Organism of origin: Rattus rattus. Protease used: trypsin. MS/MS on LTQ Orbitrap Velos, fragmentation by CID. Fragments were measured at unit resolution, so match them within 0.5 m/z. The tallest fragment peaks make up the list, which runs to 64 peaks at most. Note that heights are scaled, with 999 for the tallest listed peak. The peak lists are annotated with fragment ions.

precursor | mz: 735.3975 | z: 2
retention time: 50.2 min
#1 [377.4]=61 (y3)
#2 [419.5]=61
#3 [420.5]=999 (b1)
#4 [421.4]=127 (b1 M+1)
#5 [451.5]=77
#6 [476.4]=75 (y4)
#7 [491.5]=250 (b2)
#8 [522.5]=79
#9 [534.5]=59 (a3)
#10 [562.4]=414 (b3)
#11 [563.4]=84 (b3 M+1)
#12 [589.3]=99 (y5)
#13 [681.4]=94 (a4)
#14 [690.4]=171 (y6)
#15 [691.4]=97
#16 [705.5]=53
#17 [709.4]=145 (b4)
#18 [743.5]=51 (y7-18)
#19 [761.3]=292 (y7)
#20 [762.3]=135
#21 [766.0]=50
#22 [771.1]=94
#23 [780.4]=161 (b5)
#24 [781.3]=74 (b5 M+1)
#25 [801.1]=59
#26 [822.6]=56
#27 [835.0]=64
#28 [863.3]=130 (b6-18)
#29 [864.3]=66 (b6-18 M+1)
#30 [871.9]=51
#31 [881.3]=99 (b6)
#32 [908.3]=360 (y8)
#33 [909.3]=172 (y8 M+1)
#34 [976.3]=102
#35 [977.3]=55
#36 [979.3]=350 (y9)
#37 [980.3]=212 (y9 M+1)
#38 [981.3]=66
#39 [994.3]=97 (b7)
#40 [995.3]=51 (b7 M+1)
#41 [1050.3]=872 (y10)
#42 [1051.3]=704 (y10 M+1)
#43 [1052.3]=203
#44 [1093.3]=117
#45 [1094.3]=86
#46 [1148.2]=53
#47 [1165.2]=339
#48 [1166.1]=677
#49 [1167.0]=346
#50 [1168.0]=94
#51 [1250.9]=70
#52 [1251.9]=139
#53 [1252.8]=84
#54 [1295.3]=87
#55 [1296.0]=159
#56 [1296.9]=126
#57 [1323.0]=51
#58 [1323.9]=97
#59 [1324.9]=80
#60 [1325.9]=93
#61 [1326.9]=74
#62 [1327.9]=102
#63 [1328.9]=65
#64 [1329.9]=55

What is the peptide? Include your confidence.
(+304.21)-DAAFATLVSDR
Match confidence: 99%